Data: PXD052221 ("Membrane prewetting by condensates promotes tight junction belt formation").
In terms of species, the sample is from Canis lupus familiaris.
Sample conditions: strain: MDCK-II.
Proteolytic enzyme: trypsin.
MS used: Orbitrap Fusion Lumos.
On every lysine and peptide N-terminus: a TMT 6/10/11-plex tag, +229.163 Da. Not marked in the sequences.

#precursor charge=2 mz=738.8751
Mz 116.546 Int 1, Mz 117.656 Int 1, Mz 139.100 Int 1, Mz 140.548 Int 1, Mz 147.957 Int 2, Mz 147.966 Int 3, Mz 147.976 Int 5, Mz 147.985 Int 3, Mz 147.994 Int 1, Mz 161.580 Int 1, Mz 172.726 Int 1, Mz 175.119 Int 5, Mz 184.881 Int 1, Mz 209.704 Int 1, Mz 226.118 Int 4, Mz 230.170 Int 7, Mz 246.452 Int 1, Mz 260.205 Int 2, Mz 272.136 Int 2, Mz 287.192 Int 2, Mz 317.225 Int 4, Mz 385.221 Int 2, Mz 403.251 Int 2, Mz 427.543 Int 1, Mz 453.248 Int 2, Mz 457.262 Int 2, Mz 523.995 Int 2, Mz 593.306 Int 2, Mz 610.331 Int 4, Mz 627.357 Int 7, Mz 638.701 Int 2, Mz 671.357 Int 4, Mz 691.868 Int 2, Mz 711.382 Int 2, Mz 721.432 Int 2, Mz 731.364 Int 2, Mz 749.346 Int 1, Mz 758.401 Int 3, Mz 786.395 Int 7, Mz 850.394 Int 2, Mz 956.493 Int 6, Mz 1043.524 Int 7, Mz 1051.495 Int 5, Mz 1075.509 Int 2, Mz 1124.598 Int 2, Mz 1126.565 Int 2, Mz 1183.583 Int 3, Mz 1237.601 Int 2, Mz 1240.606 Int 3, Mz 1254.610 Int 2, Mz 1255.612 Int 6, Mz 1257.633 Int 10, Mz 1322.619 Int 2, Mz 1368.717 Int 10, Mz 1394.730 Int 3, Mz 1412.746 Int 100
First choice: GM(+15.99)SNNTPQLNR, probability 99%
PTMs: oxidation on M2
Elemental formula: C56[13C]4H102N19[15N]O21S
Cleavages seen: 7 of 10
Organism: Canis lupus
Precursor neutral mass: 1475.736 Da
Stretches of unproven order: P7-Q8, L9-N10
Fragment ions: 175.119: y1; 627.357: y5; 956.493: y8; 1043.524: y9; 287.192: b1; 749.346: b5; 850.394: b6; 1075.509: b8; 272.136: y2-NH3; 385.221: y3-NH3; 610.331: y5-NH3; 711.382: y6-NH3; 1126.565: y10-CH4SO; 457.262: b3-CH4SO; 786.395: b6-CH4SO; 1124.598: b9-CH4SO; 230.170: intact tag